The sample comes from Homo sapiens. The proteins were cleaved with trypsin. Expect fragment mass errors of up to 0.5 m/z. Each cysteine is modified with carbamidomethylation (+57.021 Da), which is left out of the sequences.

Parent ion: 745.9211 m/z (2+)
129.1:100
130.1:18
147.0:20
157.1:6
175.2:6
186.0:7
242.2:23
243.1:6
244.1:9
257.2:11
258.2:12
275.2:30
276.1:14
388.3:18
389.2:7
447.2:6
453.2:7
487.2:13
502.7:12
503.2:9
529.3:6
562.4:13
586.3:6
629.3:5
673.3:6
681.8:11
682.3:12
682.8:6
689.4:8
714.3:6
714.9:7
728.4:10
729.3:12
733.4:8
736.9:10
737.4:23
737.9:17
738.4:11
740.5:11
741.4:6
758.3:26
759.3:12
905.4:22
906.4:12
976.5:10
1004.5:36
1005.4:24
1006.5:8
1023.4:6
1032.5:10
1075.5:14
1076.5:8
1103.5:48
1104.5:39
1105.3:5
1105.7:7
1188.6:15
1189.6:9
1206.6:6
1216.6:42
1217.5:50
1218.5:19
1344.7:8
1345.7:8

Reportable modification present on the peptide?
No modifications to list.

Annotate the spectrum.
147.0 y(1) +K, 275.2 y(2) +K, 388.3 y(3) +L, 487.2 y(4) +V, 586.3 y(5) +V, 733.4 y(6) +F, 258.2 b(2) +RT, 529.3 b(5) +AAE, 758.3 b(7) +ND, 905.4 b(8) +F, 453.2 b(8)^2, 1004.5 b(9) +V, 1103.5 b(10) +V, 1216.6 b(11) +L, 1344.7 b(12) +K, 257.2 y(2)-H2O, 129.1 a(1), 976.5 a(9), 1075.5 a(10), 1188.6 a(11), 736.9 precursor-H2O^2, 737.9 precursor-NH3^2, 389.2 y(3)+i, 759.3 b(7)+i, 906.4 b(8)+i, 1005.4 b(9)+i, 1104.5 b(10)+i, 1345.7 b(12)+i

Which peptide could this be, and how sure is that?
- RTAAENDFVVLKK (confidence 99%)

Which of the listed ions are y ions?
y1, y2, y3, y4, y5 and y6.

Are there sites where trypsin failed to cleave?
The chain stayed uncut after R1 and K12, which makes 2.

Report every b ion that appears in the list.
b2, b5, b7, b8, b9, b10, b11 and b12.